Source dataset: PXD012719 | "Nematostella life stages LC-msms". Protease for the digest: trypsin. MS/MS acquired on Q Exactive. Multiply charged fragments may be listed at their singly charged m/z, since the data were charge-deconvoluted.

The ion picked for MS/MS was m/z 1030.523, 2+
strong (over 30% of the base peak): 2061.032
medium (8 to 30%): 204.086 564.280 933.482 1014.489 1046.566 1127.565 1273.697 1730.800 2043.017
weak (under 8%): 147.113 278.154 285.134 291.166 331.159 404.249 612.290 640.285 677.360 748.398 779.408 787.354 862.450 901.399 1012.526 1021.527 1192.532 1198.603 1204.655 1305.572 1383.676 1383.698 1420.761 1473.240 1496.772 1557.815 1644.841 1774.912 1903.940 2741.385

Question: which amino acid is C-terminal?
Residue: lysine (K).

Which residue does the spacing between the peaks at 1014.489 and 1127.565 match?
Observed difference: 113.076. Matching residue: leucine or isoleucine (L/I). Residue mass: 113.084.

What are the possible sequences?
GVMQSHFNLIANALC(+57.02)LGSK
Reliability: firm, 99%

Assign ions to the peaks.
* 147.11 = y1
* 291.17 = y3
* 404.25 = y4
* 564.28 = y5
* 677.36 = y6
* 748.40 = y7
* 862.45 = y8
* 933.48 = y9
* 1046.57 = y10
* 1273.70 = y12
* 1420.76 = y13
* 1557.82 = y14
* 779.41 = y14^2
* 1644.84 = y15
* 1903.94 = y17
* 640.29 = b6
* 787.35 = b7
* 901.40 = b8
* 1014.49 = b9
* 1127.57 = b10
* 1198.60 = b11
* 1383.68 = b13
* 1496.77 = b14
* 612.29 = a6
* 1021.53 = p-H2O^2
* 285.13 = int. HF